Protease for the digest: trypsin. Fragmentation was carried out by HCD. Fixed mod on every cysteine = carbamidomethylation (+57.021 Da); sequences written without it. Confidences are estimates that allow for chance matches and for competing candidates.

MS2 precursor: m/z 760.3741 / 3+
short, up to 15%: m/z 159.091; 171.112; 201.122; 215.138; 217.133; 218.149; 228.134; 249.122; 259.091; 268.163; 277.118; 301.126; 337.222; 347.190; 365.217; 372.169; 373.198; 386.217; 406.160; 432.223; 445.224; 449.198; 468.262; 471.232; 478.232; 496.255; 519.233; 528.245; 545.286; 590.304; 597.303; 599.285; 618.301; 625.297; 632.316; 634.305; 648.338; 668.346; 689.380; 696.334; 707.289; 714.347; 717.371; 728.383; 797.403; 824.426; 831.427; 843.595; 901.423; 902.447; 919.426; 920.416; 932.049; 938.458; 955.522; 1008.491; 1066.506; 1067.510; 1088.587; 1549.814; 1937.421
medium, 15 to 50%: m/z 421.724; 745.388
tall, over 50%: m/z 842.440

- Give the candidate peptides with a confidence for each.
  {"VAGWGFVSDFEELPPGLMEAK": "99%"}

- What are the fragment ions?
  218.149 y2 | 347.190 y3 | 478.232 y4 | 648.338 y6 | 745.388 y7 | 373.198 y7(2+) | 842.440 y8 | 421.724 y8(2+) | 955.522 y9 | 171.112 b2 | 228.134 b3 | 471.232 b5 | 618.301 b6 | 717.371 b7 | 919.426 b9 | 201.122 y2-17 | 824.426 y8-18 | 901.423 b9-18 | 590.304 a6 | 249.122 int(FE-28) | 259.091 int(EE) | 268.163 int(PGL) | 277.118 int(FE) | 301.126 int(GWG) | 365.217 int(LPPG) | 406.160 int(FEE) | 449.198 int(FVSD) | 496.255 int(PPGLM) | 528.245 int(PGLME) | 599.285 int(PGLMEA) | 625.297 int(PPGLME) | 159.091 imm W

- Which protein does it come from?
  Serine protease 57 (PRSS57, Q6UWY2), residues 159 to 179.

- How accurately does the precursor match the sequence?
  The calculated m/z is 760.3733, so the error is +1.1 ppm.

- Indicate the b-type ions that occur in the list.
  b2, b3, b5, b6, b7 and b9.